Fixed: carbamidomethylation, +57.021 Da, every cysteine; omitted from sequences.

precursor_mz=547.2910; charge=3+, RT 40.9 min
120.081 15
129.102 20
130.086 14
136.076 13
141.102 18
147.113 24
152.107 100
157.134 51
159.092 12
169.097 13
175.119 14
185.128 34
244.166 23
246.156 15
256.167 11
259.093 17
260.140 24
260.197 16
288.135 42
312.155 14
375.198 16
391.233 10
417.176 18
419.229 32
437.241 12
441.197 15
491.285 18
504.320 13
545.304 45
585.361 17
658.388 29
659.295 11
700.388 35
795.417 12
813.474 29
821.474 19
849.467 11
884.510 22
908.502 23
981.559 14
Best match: TWEEIPALDK(+68.03)ELK (confidence 99%)
Calculated mass: 1638.8505 Da; Precursor mass error: +0.4 ppm; Share of listed intensity explained: 36%; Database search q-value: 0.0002; Protein: Maltose/maltodextrin-binding periplasmic protein (malE, P0AEY0); Order not shown by the fragments: T1-W2, E4-I5, K10-E11
Ions assigned:
129.102: y1-H2O
130.086: y1-NH3
147.113: y1
159.092: immonium W
260.140: a2
260.197: y2
288.135: b2
417.176: b3
441.197: int DK(+68.03)E
491.285: y8 2+
585.361: y4
700.388: y5
813.474: y6
884.510: y7
981.559: y8

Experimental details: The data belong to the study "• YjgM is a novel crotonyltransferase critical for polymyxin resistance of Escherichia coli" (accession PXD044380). Sampled organism(s): Escherichia coli. Conditions of this sample: material: whole-cell protein; genotype: wild type; extract: crotonyl-lysine peptide enrichment. Protease used: trypsin. Fragmentation was carried out by HCD, with Q Exactive as the instrument.